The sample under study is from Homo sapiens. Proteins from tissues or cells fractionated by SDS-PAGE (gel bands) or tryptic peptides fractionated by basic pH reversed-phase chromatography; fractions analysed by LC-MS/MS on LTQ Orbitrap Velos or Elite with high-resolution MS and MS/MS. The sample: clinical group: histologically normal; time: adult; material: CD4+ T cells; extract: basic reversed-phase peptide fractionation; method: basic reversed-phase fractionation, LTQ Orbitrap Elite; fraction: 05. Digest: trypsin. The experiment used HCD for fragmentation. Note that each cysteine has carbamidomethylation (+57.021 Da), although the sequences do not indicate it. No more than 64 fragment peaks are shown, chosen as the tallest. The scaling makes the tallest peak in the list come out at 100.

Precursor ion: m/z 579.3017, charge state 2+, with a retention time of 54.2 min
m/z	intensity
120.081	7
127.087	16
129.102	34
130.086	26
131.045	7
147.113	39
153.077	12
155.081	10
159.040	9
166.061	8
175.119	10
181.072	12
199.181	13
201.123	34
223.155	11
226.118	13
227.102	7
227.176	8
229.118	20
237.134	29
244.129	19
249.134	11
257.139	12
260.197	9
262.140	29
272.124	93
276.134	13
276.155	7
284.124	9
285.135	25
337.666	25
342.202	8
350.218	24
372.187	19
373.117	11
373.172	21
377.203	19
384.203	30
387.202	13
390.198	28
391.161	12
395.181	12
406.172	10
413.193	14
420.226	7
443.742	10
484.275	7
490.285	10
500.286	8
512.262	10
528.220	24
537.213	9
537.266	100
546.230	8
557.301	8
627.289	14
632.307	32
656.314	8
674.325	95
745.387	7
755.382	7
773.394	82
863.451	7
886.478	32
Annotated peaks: 537.266 y4; 674.325 y5; 272.124 b2; 773.394 y6; 147.113 y1; 129.102 y1-H2O; 886.478 y7; 384.203 int. VHF; 237.134 int. VH; 262.140 y2; 390.198 y3; 130.086 y1-NH3; 337.666 y5^2; 285.135 int. HF; 350.218 int. IVH; 528.220 int. HFQD; 373.172 y3-NH3; 372.187 y3-H2O; 244.129 a2; 413.193 int. HFQ; 199.181 int. LI-CO; 387.202 y6^2; 276.134 int. FQ; 391.161 int. FQD; 257.139 int. HF-CO; 512.262 int. VHFQ; 443.742 y7^2; 159.040 b1; 656.314 y5-H2O; 227.176 int. LI; 500.286 y8^2; 755.382 y6-H2O; 120.081 imm F; 131.045 a1; 484.275 b4
Match: [+43.0058]-DLIVHFQDK
Probability correct: 99%
Lower-ranked matches: none close
Theoretical neutral mass: 1156.5877 Da
Intensity explained: 72%
Precursor neutral mass: 1156.589 Da
Order not fixed by the main ion series: none